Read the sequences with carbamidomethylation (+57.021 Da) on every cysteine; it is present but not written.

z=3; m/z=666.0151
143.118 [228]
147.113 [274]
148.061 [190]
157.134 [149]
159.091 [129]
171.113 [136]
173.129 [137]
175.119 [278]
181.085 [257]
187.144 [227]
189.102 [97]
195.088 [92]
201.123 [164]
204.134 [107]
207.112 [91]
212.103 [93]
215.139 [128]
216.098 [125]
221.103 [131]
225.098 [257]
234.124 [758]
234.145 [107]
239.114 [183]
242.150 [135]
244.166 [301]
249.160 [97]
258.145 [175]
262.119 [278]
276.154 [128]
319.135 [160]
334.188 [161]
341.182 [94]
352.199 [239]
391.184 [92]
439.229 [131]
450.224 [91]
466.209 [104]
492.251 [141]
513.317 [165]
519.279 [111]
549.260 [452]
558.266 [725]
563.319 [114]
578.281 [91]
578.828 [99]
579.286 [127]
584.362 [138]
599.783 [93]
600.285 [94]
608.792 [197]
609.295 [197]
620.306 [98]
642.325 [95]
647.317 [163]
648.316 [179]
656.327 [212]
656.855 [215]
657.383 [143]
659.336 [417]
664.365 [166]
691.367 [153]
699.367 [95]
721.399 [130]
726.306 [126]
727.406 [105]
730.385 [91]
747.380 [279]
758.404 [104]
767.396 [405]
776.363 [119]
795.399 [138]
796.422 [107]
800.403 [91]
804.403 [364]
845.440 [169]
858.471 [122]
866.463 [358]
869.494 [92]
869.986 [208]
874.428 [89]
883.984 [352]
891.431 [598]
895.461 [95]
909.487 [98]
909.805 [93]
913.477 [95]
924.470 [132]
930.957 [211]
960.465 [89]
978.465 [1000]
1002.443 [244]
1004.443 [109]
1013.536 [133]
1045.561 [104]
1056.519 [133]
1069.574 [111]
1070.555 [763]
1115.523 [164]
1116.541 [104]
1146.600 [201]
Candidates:
#1 ISNYGTTITSLSVPDKN[Deamidated]GK [0.75]
Precursor neutral mass: 1995.023 Da
Peak assignments: 659.336 is y6 | 147.113 is y1 | 1146.600 is y11 | 845.440 is y8 | 201.123 is b2 | 173.129 is a2 | 204.134 is y2 | 1045.561 is y10 | 758.404 is y7

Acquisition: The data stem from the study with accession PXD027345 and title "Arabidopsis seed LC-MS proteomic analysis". The sample is from Arabidopsis thaliana. Sample conditions: strain: Columbia-0; material: germinating seeds; genotype: wild type; extract: total protein, chloroform/methanol precipitation, tryptic digest. Digestion of the proteins employed trypsin. These are HCD spectra acquired on Q Exactive HF.